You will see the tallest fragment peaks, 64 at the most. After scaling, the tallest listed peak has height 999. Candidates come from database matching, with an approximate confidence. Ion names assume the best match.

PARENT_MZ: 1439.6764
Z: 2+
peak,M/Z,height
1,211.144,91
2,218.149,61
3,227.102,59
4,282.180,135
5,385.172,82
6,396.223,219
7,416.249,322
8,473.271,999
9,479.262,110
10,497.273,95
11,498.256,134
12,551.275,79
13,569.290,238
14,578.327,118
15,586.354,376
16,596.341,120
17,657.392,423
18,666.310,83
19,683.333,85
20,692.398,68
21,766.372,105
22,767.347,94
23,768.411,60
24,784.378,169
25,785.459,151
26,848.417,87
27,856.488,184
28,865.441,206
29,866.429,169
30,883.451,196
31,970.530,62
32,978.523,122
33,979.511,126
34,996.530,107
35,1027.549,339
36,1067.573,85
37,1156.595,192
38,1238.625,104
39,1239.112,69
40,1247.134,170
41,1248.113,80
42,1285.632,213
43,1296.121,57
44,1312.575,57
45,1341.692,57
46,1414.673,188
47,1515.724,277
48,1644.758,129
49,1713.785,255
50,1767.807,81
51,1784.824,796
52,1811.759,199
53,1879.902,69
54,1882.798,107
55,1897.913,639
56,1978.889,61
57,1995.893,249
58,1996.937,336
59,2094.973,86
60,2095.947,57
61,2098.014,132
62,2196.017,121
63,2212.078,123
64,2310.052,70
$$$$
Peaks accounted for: y2 +AK = 218.149; y4 +PT = 416.249; y5 +G = 473.271; y6 +L = 586.354; y7 +A = 657.392; y8 +Q = 785.459; y9 +A = 856.488; y10 +N = 970.530; y11 +G = 1027.549; y12 +E = 1156.595; y13 +E = 1285.632; y14 +E = 1414.673; y15 +T = 1515.724; y16 +E = 1644.758; y17 +S(ph) = 1811.759; y18 +A = 1882.798; y19 +L = 1995.893; y20 +V = 2094.973; y21 +T = 2196.017; y22 +N = 2310.052; y25(2+) +PLA = 1296.121; b4 = 385.172; b5 +L = 498.256; b6 +A = 569.290; b7 +N = 683.333; b8 +T = 784.378; b9 +V = 883.451; b10 +L = 996.530; b11 +A = 1067.573; y8-17 = 768.411; y17-98 = 1713.785; y18-98 = 1784.824; y19-98 = 1897.913; y19-17 = 1978.889; y21-98 = 2098.014; y22-98 = 2212.078; y25-98(2+) = 1247.134; b6-18 = 551.275; b7-17 = 666.310; b8-18 = 766.372; b8-17 = 767.347; b9-18 = 865.441; b9-17 = 866.429; b10-18 = 978.523; b10-17 = 979.511; internal-PL = 211.144; internal-EP = 227.102; internal-PLA = 282.180; internal-PLAN = 396.223; internal-PLANT = 497.273; internal-PLANTV = 596.341; y20 13C = 2095.947
Top hit: SAEPLANTVLAS(ph)ETEEEGNAQALGPTAK
Estimated probability: 0.98
Modified residues: phosphorylation on S12; Molecular formula: C117H193N32O50P; Calculated mass: 2877.3281 Da; Error: +3.5 ppm; Protein match: Treacle protein (Tcof1, O08784); Order taken from the database: S1-E3, P25-T26, A27-K28

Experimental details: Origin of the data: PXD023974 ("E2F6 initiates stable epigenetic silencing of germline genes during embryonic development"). Material from Mus musculus was analysed. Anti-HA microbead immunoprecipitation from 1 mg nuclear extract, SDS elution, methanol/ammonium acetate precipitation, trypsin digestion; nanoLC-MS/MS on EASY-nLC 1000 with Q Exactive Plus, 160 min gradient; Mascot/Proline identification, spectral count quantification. Sample details: strain: E14TG2a embryonic stem cells; material: nuclear extract; genotype: control (no tagged E2F6); treatment: anti-HA immunoprecipitation. These spectra were measured on Q Exactive Plus.